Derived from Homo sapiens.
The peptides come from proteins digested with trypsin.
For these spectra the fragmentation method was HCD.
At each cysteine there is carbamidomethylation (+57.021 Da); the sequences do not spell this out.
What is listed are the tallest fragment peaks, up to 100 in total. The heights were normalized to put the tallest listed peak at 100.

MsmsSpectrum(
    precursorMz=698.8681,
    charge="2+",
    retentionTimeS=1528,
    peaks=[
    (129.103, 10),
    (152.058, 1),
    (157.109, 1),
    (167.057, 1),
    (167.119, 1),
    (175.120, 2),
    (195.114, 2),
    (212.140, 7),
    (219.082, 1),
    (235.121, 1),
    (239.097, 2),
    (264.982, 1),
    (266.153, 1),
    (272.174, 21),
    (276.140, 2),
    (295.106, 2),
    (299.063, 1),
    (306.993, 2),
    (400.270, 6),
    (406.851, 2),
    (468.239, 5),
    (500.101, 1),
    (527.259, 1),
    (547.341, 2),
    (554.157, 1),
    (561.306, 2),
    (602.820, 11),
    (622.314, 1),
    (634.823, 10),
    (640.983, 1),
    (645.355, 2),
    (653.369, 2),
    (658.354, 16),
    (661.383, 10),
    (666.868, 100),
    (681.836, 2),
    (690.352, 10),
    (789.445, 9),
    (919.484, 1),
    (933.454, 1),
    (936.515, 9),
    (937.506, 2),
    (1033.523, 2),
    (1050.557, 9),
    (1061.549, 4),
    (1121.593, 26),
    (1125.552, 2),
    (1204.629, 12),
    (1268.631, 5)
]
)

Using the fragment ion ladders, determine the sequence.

The neutral mass is 1395.722 Da for the 2+ precursor at m/z 698.8681.

From the C-terminus, the y series, with water plus one proton (19.018) as its origin:
y1 175.120: +156.102 = R
y2 272.174: +97.054 = P
y3 400.270: +128.096 = K
y4 547.341: +147.071 = F
y5 661.383: +114.042 = N
y6 789.445: +128.062 = Q
y7 936.515: +147.070 = F
y8 1050.557: +114.042 = N
y9 1121.593: +71.036 = A
y10 1268.631: +147.038 = M(+15.99)
End of the y ladder to MH+: 128.10 = K

b series, read from the N-terminus, starting from a proton (1.007):
b2 276.140: +275.133 = a gap, perhaps F + Q, or K + M(+15.99)
b 1125.552: +849.412 = residues left unassigned
Mass difference, last b ion to MH+ minus H2O: 253.17 = a gap, perhaps P + R

Spectrum assigned to KM(+15.99)ANFQNFKPR (calc. 1395.708 Da).

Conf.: confident
Identified fragments: {"157.109": "y1-H2O", "175.120": "y1", "212.140": "b2-CH4SO", "272.174": "y2", "276.140": "b2", "400.270": "y3", "547.341": "y4", "561.306": "y9 2+", "602.820": "y10-CH4SO 2+", "634.823": "y10 2+", "661.383": "y5", "666.868": "prec-CH4SO 2+", "690.352": "prec-NH3 2+", "789.445": "y6", "919.484": "y7-NH3", "936.515": "y7", "1033.523": "y8-NH3", "1050.557": "y8", "1121.593": "y9", "1125.552": "b9", "1204.629": "y10-CH4SO", "1268.631": "y10"}